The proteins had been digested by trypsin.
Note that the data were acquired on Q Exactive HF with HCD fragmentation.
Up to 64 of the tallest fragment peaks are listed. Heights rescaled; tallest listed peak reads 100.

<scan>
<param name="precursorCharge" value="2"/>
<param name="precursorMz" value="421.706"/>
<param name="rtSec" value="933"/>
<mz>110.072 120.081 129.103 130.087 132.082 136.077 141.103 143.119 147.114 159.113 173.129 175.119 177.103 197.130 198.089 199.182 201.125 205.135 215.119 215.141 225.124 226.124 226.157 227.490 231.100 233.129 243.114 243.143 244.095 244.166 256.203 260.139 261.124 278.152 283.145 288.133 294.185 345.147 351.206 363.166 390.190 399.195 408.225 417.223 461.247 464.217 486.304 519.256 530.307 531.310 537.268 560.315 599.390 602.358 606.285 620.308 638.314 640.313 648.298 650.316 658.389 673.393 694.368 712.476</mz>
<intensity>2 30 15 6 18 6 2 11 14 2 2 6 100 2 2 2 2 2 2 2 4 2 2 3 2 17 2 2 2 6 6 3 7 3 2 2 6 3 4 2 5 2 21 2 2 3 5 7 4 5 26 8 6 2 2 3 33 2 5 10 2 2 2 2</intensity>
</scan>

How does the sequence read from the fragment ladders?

The precursor is at m/z 421.706, its charge is 2+, and its neutral mass is 841.397 Da.

y series from the C-terminal end, starting value H2O + H+ (19.018):
y1 147.114: +128.096 = K
y2 294.185: +147.071 = F
y3 351.206: +57.021 = G
y4 408.225: +57.019 = G
y5 537.268: +129.043 = E
y6 638.314: +101.046 = T
Step from the final y ion to the whole peptide (MH+): 204.09 = F with the terminal +57.02

Sequence matched: [+57.0215]-FTEGGFK (theoretical mass 841.397 Da).

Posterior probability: 0.85
Peak annotations: y1 = 147.114, y2 = 294.185, y3 = 351.206, y4 = 408.225, y5 = 537.268, y6 = 638.314, y1-H2O = 129.103, y1-NH3 = 130.087, y5-H2O = 519.256, y6-H2O = 620.308, b2-H2O = 288.133, a1 = 177.103, a2 = 278.152, internal-TE = 231.100, internal-EGG = 244.095, Imm-F = 120.081